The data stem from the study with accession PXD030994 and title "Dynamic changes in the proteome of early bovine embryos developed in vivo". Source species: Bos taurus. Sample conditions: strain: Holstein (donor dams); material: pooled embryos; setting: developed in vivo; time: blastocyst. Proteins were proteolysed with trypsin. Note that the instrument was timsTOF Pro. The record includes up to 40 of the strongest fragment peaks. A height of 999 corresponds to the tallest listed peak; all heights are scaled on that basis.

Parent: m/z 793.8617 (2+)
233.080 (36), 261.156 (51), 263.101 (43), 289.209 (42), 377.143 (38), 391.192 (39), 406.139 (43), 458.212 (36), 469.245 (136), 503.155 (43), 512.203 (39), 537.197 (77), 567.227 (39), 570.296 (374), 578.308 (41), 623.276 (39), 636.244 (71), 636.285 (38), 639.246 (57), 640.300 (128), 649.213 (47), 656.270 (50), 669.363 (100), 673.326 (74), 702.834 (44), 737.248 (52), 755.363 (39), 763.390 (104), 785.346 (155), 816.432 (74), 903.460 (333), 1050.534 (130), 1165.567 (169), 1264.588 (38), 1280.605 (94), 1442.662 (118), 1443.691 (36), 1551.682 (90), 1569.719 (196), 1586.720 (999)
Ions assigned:
261.156	y2
263.101	internal DF
377.143	internal NDF
469.245	y4
537.197	b5
570.296	y5
640.300	y11²⁺
669.363	y6
785.346	precursor-NH3²⁺
816.432	y7
903.460	y8
1050.534	y9
1165.567	y10
1442.662	y12
1586.720	precursor
Assignment: GSYNDFSFVTHANK
ID confidence: 99%
Formula: C71H99N19O23
Precursor error: -4.6 ppm
Observed mass: 1585.709 Da